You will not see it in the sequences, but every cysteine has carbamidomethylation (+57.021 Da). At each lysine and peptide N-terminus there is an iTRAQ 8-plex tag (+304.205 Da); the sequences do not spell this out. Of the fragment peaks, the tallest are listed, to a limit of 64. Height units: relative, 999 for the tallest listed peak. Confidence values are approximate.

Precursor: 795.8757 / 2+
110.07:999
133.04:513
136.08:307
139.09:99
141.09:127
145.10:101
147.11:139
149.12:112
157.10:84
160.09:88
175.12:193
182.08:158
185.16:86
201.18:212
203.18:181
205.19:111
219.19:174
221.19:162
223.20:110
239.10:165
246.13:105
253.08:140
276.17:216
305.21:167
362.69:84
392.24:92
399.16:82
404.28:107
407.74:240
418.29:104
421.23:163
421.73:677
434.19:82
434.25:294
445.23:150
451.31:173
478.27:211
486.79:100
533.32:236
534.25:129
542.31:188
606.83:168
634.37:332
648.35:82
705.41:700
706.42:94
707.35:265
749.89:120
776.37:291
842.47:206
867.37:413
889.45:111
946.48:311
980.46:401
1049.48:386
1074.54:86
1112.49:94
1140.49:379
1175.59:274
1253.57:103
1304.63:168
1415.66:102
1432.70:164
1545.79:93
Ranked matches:
  ETGDCLCLVGY (secure)
Elemental formula: C60[13C]7H107N16[15N]O23S2 | Explained intensity: 23% | Bond coverage: 8 of 10 | From protein: Laminin subunit alpha (C7M84_002668, A0A423TQC0) | Organism: Penaeus vannamei
Assigned peaks:
133.04 → Imm-C(cam)
867.37 → b5
980.46 → b6
1140.49 → b7
136.08 → Imm-Y
434.25 → b1
707.35 → b4
239.10 → y2
182.08 → y1
1253.57 → b8
1112.49 → a7

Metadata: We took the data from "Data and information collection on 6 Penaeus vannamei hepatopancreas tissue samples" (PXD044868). Sample: Penaeus vannamei. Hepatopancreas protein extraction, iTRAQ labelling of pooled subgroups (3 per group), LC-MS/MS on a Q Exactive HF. The sample: material: hepatopancreas; treatment: white spot syndrome virus infection; time: 12 h post infection. The peptides result from digestion with trypsin. These spectra were measured on Q Exactive HF.